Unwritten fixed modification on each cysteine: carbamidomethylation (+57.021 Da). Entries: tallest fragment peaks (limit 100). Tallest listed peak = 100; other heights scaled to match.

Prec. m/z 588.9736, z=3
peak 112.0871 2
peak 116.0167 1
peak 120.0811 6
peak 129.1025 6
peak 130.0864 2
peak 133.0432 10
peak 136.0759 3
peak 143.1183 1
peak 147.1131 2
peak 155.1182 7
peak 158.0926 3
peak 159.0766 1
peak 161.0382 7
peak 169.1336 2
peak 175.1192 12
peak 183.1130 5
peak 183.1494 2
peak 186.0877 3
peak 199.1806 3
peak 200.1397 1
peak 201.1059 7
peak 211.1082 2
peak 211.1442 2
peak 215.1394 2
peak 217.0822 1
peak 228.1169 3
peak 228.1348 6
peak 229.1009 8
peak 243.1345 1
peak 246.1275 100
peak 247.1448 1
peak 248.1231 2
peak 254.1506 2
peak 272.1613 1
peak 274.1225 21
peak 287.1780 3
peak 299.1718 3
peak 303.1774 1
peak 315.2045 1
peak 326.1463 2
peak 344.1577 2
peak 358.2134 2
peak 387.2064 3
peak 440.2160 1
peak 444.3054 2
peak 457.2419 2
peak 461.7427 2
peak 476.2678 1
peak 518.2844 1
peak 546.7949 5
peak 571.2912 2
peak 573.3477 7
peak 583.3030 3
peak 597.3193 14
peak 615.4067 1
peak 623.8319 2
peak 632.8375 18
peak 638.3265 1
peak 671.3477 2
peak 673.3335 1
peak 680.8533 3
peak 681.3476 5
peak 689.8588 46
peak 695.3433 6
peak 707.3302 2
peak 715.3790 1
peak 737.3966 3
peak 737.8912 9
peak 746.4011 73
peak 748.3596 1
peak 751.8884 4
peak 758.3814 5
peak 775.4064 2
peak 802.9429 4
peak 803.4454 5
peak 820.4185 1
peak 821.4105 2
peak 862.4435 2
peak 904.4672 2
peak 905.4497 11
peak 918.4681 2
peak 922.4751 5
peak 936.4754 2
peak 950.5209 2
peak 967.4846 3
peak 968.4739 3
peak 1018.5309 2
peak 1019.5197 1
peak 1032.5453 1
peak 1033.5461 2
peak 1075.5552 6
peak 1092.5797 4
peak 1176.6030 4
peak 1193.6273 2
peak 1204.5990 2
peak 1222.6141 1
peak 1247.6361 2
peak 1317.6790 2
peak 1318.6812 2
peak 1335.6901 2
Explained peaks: y(1) at 175.12, y(3) at 444.31, y(4) at 573.35, y(4)²⁺ at 287.18, y(6) at 775.41, y(7) at 922.48, y(7)²⁺ at 461.74, y(8)²⁺ at 518.28, y(9) at 1092.58, y(9)²⁺ at 546.79, y(10) at 1193.63, y(10)²⁺ at 597.32, y(11)²⁺ at 632.84, y(12)²⁺ at 689.86, y(13)²⁺ at 746.40, y(14)²⁺ at 802.94, b(2) at 274.12, b(3) at 387.21, b(6) at 673.33, y(1)-NH3 at 158.09, y(5)-NH3 at 671.35, y(6)-NH3 at 758.38, y(7)-H2O at 904.47, y(7)-NH3 at 905.45, y(8)-NH3 at 1018.53, y(9)-NH3 at 1075.56, y(10)-NH3 at 1176.60, y(11)-NH3 at 1247.64, y(11)-H2O²⁺ at 623.83, y(12)-H2O²⁺ at 680.85, y(12)-NH3²⁺ at 681.35, y(13)-H2O²⁺ at 737.40, y(13)-NH3²⁺ at 737.89, a(1) at 133.04, a(2) at 246.13, precursor-NH3³⁺ at 583.30, internal-TG at 159.08, internal-NA at 186.09, internal-IN-CO at 200.14, internal-EI-CO at 215.14, internal-IN at 228.13, internal-EI at 243.13, internal-TGI-H2O at 254.15, internal-TGI at 272.16, internal-INA at 299.17, internal-NATG at 344.16, immonium R-NH3 at 112.09, immonium F at 120.08, y(14)²⁺ iso1 at 803.45, y(8)-NH3 iso1 at 1019.52
Suggested sequence: CIINATGIFSDEIRR
ID confidence: very high, 99%
Calculated mass: 1763.8989 Da | Bond coverage: 12 of 14 | Observed mass: 1763.899 Da | Order not fixed by the main ion series: S10-D11, I13-R14

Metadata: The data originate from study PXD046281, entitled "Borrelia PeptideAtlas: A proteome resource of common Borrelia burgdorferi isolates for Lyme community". Source species: Borreliella burgdorferi.